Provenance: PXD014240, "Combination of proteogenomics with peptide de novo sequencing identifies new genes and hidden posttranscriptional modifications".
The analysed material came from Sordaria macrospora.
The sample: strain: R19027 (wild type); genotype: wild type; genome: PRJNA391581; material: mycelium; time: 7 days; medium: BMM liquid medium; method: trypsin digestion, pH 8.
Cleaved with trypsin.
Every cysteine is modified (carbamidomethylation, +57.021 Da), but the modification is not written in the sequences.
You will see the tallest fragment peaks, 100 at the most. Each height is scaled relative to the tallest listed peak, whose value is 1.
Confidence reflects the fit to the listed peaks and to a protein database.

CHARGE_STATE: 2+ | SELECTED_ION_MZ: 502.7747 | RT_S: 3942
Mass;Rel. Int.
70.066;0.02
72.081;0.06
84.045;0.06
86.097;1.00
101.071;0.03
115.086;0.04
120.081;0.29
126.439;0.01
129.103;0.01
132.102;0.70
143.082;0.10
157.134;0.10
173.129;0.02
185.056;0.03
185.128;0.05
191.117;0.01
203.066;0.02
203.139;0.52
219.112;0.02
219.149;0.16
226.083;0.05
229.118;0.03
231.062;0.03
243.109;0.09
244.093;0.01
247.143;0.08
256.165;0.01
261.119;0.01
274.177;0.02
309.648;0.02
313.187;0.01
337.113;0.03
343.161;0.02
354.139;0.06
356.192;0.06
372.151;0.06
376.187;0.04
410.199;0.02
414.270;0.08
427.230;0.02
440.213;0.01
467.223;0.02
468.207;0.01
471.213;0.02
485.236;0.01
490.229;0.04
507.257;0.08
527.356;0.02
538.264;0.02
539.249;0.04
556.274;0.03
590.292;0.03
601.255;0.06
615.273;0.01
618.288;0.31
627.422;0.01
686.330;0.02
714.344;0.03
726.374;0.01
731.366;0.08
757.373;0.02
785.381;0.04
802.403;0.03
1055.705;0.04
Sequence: FVENQLAAL
Probability correct: 0.99
Chemical formula: C46H73N11O14; Precursor mass error: +1.0 ppm; Intensity explained: 84%; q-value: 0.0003; Protein match: Triosephosphate isomerase (SMACR_02004, A0A8S8ZJU5); Observed mass: 1003.535 Da; Termini: one end was not made by the enzyme
Peak identities:
immonium V: 72.081
immonium E-H2O: 84.045
immonium L/I: 86.097
immonium Q: 101.071
int AA-CO: 115.086
immonium F: 120.081
y1: 132.102
int AA: 143.082
y2-H2O: 185.128
y2: 203.139
a2: 219.149
int EN-H2O: 226.083
int VE: 229.118
int NQ: 243.109
int EN: 244.093
b2: 247.143
y3-H2O: 256.165
y3: 274.177
int QLA: 313.187
int VEN: 343.161
int ENQ-H2O: 354.139
int NQL: 356.192
int ENQ: 372.151
b3: 376.187
int NQLA: 427.230
int ENQL: 485.236
b4: 490.229
a5: 590.292
b5-NH3: 601.255
b5: 618.288
b6-NH3: 714.344
b6: 731.366
b7-NH3: 785.381
b7: 802.403